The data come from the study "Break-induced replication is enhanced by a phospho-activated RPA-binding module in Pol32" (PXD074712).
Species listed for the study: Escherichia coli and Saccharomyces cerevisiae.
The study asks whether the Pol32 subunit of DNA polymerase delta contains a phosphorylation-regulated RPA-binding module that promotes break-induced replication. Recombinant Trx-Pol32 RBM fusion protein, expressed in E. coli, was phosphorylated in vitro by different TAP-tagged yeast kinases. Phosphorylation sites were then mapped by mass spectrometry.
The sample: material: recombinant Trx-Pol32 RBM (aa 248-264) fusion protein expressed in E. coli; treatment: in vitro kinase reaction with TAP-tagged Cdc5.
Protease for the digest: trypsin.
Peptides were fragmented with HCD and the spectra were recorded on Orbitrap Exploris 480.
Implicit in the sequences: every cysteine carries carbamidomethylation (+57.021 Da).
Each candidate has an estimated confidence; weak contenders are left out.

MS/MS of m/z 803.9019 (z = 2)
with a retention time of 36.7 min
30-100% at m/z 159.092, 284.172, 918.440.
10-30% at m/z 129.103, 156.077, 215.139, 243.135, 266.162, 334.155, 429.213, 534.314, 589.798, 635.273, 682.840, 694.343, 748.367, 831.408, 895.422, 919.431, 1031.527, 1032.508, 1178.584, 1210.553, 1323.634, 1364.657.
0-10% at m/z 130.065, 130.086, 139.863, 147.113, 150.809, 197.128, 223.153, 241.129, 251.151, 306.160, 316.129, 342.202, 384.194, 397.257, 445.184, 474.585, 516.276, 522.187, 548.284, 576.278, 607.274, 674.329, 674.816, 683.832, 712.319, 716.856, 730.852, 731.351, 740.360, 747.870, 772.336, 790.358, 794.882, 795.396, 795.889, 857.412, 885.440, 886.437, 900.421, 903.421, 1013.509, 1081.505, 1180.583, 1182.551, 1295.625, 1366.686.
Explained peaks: 147.113 (y1+) | 284.172 (y2+) | 397.257 (y3+) | 534.314 (y4+) | 694.343 (y5+) | 831.408 (y6+) | 918.440 (y7+) | 1031.527 (y8+) | 1178.584 (y9+) | 589.798 (y9++) | 1364.657 (y10+) | 682.840 (y10++) | 243.135 (b2+) | 429.213 (b3+) | 576.278 (b4+) | 1210.553 (b9+) | 1323.634 (b10+) | 730.852 (b11++) | 129.103 (y1-H2O+) | 130.086 (y1-NH3+) | 266.162 (y2-H2O+) | 900.421 (y7-H2O+) | 1013.509 (y8-H2O+) | 674.329 (y10-NH3++) | 215.139 (a2+) | 548.284 (a4+) | 1182.551 (a9+) | 795.396 (parent-NH3++) | 251.151 (internal HI) | 306.160 (internal WF-CO) | 316.129 (internal EW) | 334.155 (internal WF) | 522.187 (internal SHCH) | 159.092 (W immonium)
Possible peptides:
#1 LEWFLSHCHIHK | near certain, 99%
Formula: C75H107N21O17S | Calculated mass: 1605.7875 Da | Share of listed intensity explained: 70% | Source protein: cAMP-activated global transcriptional regulator CRP (crp, P0ACK0) | Protein positions: 12-23 | Precursor neutral mass: 1605.789 Da | Order not shown by the fragments: L1-E2